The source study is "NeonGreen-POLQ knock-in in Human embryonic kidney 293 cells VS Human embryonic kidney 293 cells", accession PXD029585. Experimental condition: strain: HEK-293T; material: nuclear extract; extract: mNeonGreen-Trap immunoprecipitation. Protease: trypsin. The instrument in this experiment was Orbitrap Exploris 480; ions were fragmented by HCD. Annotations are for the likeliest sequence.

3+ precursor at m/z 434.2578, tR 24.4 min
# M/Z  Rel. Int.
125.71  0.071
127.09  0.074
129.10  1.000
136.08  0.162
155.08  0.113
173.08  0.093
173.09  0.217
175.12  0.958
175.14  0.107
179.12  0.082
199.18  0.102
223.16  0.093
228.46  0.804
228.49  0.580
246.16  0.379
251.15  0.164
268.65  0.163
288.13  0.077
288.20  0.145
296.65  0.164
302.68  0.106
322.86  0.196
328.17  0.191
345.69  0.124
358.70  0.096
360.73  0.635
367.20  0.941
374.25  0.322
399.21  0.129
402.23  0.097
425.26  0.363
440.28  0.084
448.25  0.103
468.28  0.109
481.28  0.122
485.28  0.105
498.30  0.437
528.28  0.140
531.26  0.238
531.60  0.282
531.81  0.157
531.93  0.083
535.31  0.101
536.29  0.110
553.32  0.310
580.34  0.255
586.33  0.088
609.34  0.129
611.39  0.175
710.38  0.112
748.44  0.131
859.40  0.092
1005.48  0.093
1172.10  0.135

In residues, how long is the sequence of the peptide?
Peptide length = 10 residues.

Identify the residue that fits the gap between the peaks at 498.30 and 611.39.
The separation is 113.09, consistent with leucine or isoleucine (L/I) at residue mass 113.08.

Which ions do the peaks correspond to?
y1 +R	175.12
y2 +L	288.20
y3 +H	425.26
y4 +Q	553.32
y5++ +H	345.69
y6++ +L	402.23
b4	498.30
b5 +L	611.39
b6 +H	748.44
y4-H2O	535.31
y4-NH3	536.29
a2	199.18

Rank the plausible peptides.
LIRDLHQHLR, probability 99%

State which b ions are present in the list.
b4, b5 and b6.

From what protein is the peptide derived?
Vacuolar ATPase assembly protein VMA12 (VMA12, Q8N511), residues 59 to 68.

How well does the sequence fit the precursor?
With a calculated m/z of 434.2581, the error comes to -0.6 ppm.

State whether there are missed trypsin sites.
The number of missed sites is 1: after R3.